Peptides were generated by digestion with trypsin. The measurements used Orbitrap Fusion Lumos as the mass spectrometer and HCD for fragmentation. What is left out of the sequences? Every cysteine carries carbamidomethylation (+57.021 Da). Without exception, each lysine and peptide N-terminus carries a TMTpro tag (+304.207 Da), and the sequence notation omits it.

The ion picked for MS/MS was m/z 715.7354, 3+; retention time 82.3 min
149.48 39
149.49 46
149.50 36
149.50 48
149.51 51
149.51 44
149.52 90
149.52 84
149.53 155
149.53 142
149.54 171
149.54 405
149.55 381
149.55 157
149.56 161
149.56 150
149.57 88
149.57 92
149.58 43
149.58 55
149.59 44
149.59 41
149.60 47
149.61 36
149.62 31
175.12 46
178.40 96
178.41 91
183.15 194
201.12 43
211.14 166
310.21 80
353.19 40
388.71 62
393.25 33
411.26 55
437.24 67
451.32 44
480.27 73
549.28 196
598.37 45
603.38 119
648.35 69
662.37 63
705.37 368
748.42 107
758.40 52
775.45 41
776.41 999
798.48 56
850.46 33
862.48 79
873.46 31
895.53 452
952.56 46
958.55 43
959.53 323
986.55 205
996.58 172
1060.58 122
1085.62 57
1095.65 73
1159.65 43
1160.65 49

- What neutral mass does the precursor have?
  Neutral mass = 3 × (m/z − 1.00728) = 2144.184 Da.

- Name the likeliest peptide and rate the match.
  EDVGAPLVTPSLLQM(ox)VR
P(correct): 0.99

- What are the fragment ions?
  y1: 175.12
internal-PLV: 310.21
internal-PLVT: 411.26
y8++: 480.27
b2: 549.28
y5-CH4SO: 598.37
b3: 648.35
y5: 662.37
b4: 705.37
a5: 748.42
b5-H2O: 758.40
y6: 775.45
b5: 776.41
y7-CH4SO: 798.48
y7: 862.48
b6: 873.46
y8-CH4SO: 895.53
a7: 958.55
y8: 959.53
b7: 986.55
y9-CH4SO: 996.58
y9: 1060.58
b8: 1085.62
y10-CH4SO: 1095.65
y10: 1159.65
y10 M+1: 1160.65

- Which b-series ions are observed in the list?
  b2, b3, b4, b5, b6, b7 and b8.